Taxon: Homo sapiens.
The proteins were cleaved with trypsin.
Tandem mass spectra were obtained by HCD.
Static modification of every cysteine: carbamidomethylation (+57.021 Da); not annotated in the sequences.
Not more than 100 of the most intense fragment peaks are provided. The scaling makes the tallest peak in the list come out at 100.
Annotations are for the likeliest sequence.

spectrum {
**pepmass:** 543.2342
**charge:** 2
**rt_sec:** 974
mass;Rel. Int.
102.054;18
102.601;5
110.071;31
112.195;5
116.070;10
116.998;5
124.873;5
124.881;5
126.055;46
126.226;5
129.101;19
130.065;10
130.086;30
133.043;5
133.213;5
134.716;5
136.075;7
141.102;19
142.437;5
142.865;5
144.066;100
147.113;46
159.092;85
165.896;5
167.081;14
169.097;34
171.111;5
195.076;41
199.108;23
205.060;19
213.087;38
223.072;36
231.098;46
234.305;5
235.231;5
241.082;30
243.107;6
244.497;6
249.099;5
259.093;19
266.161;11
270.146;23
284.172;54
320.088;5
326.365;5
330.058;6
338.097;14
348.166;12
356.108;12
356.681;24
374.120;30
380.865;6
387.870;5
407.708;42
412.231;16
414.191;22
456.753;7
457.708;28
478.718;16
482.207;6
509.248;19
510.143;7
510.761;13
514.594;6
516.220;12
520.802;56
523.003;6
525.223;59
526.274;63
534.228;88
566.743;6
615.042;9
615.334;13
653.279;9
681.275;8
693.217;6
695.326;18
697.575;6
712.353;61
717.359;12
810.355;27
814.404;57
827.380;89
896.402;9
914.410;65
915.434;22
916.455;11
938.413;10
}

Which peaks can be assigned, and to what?
102.05 -> imm E; 110.07 -> imm H; 129.10 -> y1-H2O; 130.09 -> y1-NH3; 144.07 -> a1; 147.11 -> y1; 159.09 -> imm W; 231.10 -> a2; 241.08 -> b2-H2O; 243.11 -> internal NQ; 259.09 -> b2; 266.16 -> y2-H2O; 284.17 -> y2; 348.17 -> y5-NH3^2; 356.11 -> b3-H2O; 356.68 -> y5^2; 374.12 -> b3; 412.23 -> y3; 414.19 -> y6^2; 457.71 -> y7^2; 509.25 -> y4-NH3; 526.27 -> y4; 534.23 -> p-H2O^2; 695.33 -> y5-NH3; 712.35 -> y5; 810.36 -> y6-NH3; 827.38 -> y6; 896.40 -> y7-H2O; 914.41 -> y7

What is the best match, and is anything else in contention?
[Acetyl]-ESDWNQHK
Match probability: 99%

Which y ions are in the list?
y1, y2, y3, y4, y5, y6 and y7.

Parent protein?
Myc box-dependent-interacting protein 1 (BIN1, O00499), residues 568 to 575.